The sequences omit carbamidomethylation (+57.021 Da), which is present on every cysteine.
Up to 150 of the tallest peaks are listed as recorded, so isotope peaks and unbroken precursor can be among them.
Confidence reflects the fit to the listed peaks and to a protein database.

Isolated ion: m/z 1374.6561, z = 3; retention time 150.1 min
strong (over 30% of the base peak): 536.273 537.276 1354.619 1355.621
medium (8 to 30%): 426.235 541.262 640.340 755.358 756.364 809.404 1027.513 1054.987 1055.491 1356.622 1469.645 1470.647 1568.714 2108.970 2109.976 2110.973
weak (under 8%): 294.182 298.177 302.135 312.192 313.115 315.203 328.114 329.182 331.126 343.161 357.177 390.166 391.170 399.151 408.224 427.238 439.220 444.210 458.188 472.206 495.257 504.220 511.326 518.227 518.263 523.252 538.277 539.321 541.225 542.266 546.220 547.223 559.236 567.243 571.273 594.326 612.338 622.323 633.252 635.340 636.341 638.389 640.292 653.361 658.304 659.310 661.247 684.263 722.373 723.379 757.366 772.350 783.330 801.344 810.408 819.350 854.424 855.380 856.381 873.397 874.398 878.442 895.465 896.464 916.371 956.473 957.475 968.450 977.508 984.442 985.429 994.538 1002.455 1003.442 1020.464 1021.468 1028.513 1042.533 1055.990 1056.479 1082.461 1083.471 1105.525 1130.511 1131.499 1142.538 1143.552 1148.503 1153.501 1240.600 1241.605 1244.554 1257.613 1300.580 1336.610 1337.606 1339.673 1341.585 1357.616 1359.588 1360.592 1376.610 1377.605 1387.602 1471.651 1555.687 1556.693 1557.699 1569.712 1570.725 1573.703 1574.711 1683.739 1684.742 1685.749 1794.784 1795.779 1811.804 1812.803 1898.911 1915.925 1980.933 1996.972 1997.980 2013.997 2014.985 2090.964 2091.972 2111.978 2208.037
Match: DLQDSVNTFGANNPLTNLVPSLQDVDPDDAFSSVPYEK
Certainty: firm, 99%
PTMs: none
Molecular formula: C180H273N45O66
Mass error: +1.8 ppm
Share of listed intensity explained: 77%
Cleavages seen: 23 of 37
Source protein: Leukotriene A(4) hydrolase (lta4h, A0A8P4G1J4)
Observed mass: 4120.946 Da
Stretches of unproven order: D1-Q3, G10-N13, P14-L18, P20-L22, P27-D28, Y36-K38
Matched peaks: 294.182: internal PLT-H2O, 298.177: internal PSL, 302.135: internal DSV, 312.192: internal PLT, 313.115: internal QDS-H2O, 328.114: internal DPD, 329.182: a3, 331.126: internal QDS, 343.161: internal QDV, 357.177: b3, 390.166: internal PYE, 391.170: internal PYE 13C, 399.151: internal PDDA, 426.235: internal NPLT, 427.238: internal NPLT 13C, 439.220: y3, 444.210: a4, 458.188: internal QDVD, 472.206: b4, 518.263: y4-H2O, 536.273: y4, 537.276: y4 13C, 538.277: y4 13C2, 539.321: internal PLTNL, 541.225: b5-H2O, 541.262: internal PSLQD, 542.266: internal PSLQD 13C, 546.220: internal PDDAF, 559.236: b5, 633.252: internal PDDAFS, 635.340: y5, 636.341: y5 13C, 638.389: internal PLTNLV, 640.292: b6-H2O, 658.304: b6, 659.310: b6 13C, 722.373: y6, 723.379: y6 13C, 772.350: b7, 809.404: y7, 810.408: y7 13C, 855.380: b8-H2O, 856.381: b8-H2O 13C, 873.397: b8, 874.398: b8 13C, 956.473: y8, 957.475: y8 13C, 1002.455: b9-H2O, 1003.442: b9-NH3, 1020.464: b9, 1021.468: b9 13C, 1027.513: y9, 1028.513: y9 13C, 1054.987: y19++, 1055.491: y19++ 13C, 1055.990: y19++ 13C2, 1130.511: b11-H2O, 1131.499: b11-NH3, 1142.538: y10, 1244.554: b12-H2O, 1336.610: y12-H2O, 1337.606: y12-H2O 13C, 1354.619: y12, 1355.621: y12 13C, 1356.622: y12 13C2, 1357.616: y12 13C3, 1359.588: b13-NH3, 1360.592: b13-NH3 13C, 1376.610: b13, 1377.605: b13 13C, 1469.645: y13, 1470.647: y13 13C, 1471.651: y13 13C2, 1568.714: y14, 1569.712: y14 13C, 1570.725: y14 13C2, 1683.739: y15, 1684.742: y15 13C, 1685.749: y15 13C2, 1794.784: y16-NH3, 1795.779: y16-NH3 13C, 1811.804: y16, 1812.803: y16 13C, 1996.972: b19-NH3, 1997.980: b19-NH3 13C, 2013.997: b19, 2014.985: b19 13C, 2090.964: y19-H2O, 2091.972: y19-H2O 13C, 2108.970: y19, 2109.976: y19 13C, 2110.973: y19 13C2, 2111.978: y19 13C3, 2208.037: y20

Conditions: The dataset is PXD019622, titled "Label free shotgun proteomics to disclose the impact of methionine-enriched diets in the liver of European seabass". Sample source (organism): Dicentrarchus labrax. Recorded for this sample: material: liver; time: 85 days of feeding. The proteins underwent trypsin digestion. Instrument: Q Exactive.